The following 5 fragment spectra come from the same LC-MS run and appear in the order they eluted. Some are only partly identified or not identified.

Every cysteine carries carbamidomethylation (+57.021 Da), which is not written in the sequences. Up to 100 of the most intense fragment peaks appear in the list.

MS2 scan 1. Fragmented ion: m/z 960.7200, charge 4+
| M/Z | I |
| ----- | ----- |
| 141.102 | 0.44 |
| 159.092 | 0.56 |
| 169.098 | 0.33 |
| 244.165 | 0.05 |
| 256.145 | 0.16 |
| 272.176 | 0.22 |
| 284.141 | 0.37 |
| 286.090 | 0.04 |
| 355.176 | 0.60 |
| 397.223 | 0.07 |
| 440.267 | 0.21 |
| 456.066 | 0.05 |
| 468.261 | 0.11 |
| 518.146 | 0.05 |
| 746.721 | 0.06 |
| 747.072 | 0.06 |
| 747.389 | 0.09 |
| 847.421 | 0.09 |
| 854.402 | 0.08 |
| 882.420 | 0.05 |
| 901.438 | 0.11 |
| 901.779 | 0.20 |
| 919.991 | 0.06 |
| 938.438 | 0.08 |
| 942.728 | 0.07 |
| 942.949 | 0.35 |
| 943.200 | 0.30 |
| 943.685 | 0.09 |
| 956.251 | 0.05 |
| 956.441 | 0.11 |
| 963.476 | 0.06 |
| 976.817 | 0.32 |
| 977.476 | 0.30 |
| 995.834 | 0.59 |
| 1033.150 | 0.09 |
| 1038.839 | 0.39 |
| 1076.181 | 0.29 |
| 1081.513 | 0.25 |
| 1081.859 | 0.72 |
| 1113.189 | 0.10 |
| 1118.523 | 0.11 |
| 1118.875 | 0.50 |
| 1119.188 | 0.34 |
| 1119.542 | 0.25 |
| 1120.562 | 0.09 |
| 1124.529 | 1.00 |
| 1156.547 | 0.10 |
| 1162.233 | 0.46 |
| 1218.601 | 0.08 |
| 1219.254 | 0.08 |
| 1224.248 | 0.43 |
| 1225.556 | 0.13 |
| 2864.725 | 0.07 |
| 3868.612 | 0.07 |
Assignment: APWIEQEGPEYWDRETQISKTNTQTYRENLR selected as M+1 (good, 85%); none of these (speculative, 15%)
Modifications: none; Precursor neutral mass: 3838.851 Da (M+1 peak)
Ion assignments:
141.102 a2
159.092 imm. W
169.098 b2
256.145 internal-PW-28
284.141 internal-PW
355.176 b3
397.223 internal-PWI
440.267 a4
468.261 b4
746.721 y18^3
854.402 b7
901.438 y21^3
901.779 y21^3+i
976.817 y23^3
995.834 y24^3
1038.839 y25^3
1081.513 y26^3
1124.529 y27^3
1162.233 y28^3
1224.248 y29^3

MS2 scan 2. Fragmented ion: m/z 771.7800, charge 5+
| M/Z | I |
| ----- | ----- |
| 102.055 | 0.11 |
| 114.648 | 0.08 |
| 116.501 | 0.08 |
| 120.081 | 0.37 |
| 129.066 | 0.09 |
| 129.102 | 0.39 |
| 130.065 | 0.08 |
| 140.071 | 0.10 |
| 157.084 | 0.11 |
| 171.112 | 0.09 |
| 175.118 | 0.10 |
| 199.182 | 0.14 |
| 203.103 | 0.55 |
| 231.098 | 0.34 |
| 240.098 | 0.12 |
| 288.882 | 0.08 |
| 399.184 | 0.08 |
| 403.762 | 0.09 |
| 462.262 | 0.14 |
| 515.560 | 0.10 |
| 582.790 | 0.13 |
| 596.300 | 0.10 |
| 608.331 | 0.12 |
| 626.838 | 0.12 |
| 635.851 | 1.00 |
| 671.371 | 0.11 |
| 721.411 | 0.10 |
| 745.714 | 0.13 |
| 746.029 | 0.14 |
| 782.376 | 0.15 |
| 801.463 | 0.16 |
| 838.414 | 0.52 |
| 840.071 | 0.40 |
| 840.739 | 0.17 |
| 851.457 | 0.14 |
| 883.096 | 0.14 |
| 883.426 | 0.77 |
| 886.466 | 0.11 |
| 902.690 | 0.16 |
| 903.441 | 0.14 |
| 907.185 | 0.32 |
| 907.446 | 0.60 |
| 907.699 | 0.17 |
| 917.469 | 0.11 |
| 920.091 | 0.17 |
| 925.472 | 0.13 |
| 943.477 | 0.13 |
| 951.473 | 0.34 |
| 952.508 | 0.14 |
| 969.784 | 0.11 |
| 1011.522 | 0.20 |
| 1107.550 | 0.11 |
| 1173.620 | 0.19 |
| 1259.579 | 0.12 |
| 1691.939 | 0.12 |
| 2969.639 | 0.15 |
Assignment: TEPRAPWIEQEGPEYWDRNTQIFKTNTQTYR (good, 90%)
Modifications: none; Mass error: +4.9 ppm; Precursor neutral mass: 3853.864 Da
Ion assignments:
102.055 imm. E
120.081 imm. F
175.118 y1
203.103 a2
231.098 b2
596.300 b10-17^2
608.331 internal-PRAPW
721.411 internal-PRAPWI
745.714 y17^3
782.376 y6
838.414 b7
840.071 y20^3
883.096 y21^3
883.426 y7
943.477 y15^2
1011.522 y8

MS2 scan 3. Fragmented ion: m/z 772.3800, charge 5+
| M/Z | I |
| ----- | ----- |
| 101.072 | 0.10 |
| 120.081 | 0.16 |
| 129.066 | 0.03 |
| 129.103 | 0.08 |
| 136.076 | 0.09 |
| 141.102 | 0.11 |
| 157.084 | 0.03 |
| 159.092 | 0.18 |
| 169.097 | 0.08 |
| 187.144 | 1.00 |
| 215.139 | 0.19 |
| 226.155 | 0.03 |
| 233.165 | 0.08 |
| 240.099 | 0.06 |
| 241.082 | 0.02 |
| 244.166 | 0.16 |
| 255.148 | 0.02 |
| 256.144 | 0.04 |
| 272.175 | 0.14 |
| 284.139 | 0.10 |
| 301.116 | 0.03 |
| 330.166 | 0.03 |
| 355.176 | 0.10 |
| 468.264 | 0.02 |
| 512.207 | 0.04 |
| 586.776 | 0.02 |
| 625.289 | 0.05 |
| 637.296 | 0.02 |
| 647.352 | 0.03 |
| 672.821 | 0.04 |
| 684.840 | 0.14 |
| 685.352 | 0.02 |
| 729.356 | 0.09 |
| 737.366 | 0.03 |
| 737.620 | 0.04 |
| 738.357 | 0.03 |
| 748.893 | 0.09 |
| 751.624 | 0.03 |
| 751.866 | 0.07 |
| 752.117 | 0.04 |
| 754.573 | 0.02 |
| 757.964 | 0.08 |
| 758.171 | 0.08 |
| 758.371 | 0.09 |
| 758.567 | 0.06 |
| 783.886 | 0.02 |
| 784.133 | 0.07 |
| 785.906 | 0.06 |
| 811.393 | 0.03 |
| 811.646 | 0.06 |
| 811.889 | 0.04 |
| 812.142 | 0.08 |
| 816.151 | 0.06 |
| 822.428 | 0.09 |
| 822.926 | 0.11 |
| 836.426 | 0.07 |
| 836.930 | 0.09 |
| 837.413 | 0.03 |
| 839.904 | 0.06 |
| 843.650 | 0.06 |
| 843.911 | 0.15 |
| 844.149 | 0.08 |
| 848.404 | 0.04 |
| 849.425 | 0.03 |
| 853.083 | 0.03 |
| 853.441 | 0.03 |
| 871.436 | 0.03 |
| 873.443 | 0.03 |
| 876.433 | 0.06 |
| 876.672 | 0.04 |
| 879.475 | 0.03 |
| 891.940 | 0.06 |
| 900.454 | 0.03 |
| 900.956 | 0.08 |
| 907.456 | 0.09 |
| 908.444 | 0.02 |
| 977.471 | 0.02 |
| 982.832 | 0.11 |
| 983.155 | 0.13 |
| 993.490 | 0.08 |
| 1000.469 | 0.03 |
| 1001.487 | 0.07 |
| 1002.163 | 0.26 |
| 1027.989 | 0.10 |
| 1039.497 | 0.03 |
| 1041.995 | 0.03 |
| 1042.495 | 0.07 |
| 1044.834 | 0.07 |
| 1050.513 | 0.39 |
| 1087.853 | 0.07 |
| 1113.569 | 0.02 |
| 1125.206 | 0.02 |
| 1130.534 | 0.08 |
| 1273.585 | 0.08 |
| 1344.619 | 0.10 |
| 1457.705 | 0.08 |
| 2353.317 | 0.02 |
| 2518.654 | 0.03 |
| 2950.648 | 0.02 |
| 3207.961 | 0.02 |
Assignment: APWIEQEGPEYWDRNTQIFKTNTQTYRESLR selected as M+1 (good, 85%); none of these (speculative, 15%)
Modifications: none; Precursor neutral mass: 3856.864 Da (M+1 peak)
Ion assignments:
101.072 imm. Q
120.081 imm. F
136.076 imm. Y
141.102 a2
159.092 imm. W
169.097 b2
355.176 b3
468.264 b4
684.840 y11^2
748.893 y12^2
822.428 y13^2
822.926 y13^2+i
907.456 y21^3
982.832 y23^3
1044.834 y25^3
1130.534 y27^3

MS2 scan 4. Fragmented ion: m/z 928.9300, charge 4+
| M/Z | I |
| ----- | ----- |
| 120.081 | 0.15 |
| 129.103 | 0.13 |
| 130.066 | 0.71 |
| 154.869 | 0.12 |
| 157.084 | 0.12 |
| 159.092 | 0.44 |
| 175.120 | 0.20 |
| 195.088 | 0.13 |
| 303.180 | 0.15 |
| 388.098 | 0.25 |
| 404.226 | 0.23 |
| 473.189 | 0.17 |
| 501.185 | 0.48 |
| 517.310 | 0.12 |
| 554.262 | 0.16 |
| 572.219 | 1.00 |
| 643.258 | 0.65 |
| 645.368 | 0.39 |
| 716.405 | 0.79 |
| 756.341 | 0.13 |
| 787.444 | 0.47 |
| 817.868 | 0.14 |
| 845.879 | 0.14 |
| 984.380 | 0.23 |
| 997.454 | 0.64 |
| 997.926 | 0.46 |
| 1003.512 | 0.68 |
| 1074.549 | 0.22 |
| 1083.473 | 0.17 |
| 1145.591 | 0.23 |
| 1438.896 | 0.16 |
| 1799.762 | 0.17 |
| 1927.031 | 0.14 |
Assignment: GHDQSAYDGKDYIALN[Deamidated]EDLSSWTAADTAAQITQR (fair, 65%); GHDQSAYDGKDYIALNEDLSSWTAADTAAQITQR selected as M+1 (speculative, 15%); GHDQ[Deamidated]SAYDGKDYIALNEDLSSWTAADTAAQITQR (speculative, 10%)
Precursor neutral mass: 3711.691 Da
Ion assignments (top candidate):
159.092 imm. W
175.120 y1
195.088 b2
303.180 y2
404.226 y3
473.189 internal-LN[Deamidated]ED
517.310 y4
645.368 y5
716.405 y6
787.444 y7
817.868 b15^2
1003.512 y9
1074.549 y10
1145.591 y11

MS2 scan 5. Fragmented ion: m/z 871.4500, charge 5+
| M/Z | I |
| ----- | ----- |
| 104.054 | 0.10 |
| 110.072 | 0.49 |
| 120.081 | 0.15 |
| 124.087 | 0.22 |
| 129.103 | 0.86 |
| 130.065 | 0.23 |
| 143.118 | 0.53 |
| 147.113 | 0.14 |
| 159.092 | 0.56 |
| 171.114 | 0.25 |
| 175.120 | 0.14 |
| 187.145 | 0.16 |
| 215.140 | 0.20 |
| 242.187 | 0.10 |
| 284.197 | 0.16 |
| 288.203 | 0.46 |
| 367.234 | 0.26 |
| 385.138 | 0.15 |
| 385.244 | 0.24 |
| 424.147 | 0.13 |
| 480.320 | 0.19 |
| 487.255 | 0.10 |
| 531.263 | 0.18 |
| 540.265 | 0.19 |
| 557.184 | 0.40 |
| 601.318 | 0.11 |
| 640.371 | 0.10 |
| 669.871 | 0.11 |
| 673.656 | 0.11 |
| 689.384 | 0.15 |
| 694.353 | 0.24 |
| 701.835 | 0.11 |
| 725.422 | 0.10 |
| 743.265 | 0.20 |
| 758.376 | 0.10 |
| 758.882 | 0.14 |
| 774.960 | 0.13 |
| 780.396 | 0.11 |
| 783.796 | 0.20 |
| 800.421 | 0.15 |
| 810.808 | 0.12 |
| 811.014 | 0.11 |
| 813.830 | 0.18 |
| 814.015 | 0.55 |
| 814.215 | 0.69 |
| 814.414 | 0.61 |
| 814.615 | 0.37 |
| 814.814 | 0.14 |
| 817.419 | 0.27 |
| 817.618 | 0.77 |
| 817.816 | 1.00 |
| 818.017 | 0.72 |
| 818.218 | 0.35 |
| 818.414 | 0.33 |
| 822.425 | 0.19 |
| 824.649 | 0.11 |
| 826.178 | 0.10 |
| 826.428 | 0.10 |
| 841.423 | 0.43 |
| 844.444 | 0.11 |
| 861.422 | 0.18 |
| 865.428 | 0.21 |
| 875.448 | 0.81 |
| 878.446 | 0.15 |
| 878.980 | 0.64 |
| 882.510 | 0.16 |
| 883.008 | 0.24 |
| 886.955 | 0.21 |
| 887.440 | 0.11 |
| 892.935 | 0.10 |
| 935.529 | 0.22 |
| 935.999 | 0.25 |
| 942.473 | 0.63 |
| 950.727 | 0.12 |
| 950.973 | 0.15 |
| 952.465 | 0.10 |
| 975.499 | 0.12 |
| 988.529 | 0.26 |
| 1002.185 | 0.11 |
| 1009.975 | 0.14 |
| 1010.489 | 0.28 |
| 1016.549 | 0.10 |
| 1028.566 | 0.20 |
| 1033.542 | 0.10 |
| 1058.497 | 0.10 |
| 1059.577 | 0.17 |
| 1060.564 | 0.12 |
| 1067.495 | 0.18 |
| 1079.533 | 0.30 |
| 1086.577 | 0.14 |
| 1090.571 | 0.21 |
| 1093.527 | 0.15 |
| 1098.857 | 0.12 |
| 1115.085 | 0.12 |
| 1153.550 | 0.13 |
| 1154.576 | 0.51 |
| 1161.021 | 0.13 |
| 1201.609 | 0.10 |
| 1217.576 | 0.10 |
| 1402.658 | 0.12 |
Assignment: KRGILTLKYPIEHGIVTNWDDMEKIWHHTFYNELR (good, 90%)
Modifications: none; Mass error: -4.2 ppm; Precursor neutral mass: 4352.214 Da
Ion assignments:
104.054 imm. M
110.072 imm. H
120.081 imm. F
159.092 imm. W
175.120 y1
284.197 internal-GIL
288.203 y2
385.244 internal-GILT
531.263 y8-18^2
540.265 y8^2
673.656 y15^3
694.353 y5
701.835 y10^2
758.376 y11^2
758.882 y11^2+i
814.615 y33^5
814.814 y33^5+i
822.425 y12^2
841.423 y6
878.446 y13-17^2
886.955 y13^2
942.473 y7
952.465 y14^2
1009.975 y15^2
1058.497 y16-18^2
1067.495 y16^2
1079.533 y8
1217.576 y18^2
1402.658 y10

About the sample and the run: The sample is from Homo sapiens. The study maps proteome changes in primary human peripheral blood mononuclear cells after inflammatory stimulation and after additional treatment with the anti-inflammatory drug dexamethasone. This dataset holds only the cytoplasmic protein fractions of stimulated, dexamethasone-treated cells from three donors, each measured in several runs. Peptide fragmentation: HCD.